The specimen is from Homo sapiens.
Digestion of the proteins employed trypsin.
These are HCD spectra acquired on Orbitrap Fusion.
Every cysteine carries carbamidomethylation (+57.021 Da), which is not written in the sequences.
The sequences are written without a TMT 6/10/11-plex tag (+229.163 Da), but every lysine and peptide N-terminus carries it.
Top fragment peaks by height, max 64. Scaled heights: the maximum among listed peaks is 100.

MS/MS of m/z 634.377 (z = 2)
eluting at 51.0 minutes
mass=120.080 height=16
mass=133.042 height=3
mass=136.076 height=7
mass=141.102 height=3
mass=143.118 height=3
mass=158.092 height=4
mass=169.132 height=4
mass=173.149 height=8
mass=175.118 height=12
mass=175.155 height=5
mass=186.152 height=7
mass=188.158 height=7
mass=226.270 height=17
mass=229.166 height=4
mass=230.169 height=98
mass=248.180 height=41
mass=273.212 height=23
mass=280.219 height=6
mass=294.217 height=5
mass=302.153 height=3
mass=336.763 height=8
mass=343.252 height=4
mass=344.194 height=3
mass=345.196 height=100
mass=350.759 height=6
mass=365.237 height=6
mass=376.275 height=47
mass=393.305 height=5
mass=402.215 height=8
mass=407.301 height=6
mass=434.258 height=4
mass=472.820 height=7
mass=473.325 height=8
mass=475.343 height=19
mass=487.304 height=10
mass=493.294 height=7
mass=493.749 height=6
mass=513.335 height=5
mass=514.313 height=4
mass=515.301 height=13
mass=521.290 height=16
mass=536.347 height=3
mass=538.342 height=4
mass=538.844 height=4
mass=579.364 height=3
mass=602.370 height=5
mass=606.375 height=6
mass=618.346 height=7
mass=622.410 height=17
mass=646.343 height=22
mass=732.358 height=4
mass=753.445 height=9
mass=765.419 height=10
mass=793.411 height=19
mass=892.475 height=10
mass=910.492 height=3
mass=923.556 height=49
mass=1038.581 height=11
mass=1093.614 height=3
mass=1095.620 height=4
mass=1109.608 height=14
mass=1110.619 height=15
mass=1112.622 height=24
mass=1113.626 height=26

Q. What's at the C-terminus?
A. Lysine, written K.

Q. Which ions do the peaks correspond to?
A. 376.275 [y1]; 475.343 [y2]; 622.410 [y3]; 753.445 [y4]; 923.556 [y6]; 345.196 [b1]; 402.215 [b2]; 515.301 [b3]; 646.343 [b4]; 793.411 [b5]; 892.475 [b6]; 487.304 [a3]; 618.346 [a4]; 765.419 [a5]; 302.153 [int. GLM]; 120.080 [immonium F]; 230.169 [tag ion]

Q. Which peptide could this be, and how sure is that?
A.
#1 N[+0.9840]GLMFVK (99%)

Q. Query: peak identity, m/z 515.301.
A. m/z 515.301 is labelled b3, which refers to the first 3 residues (NGL), charge 1+.

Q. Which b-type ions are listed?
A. b1, b2, b3, b4, b5 and b6.

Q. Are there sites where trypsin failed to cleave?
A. None were missed.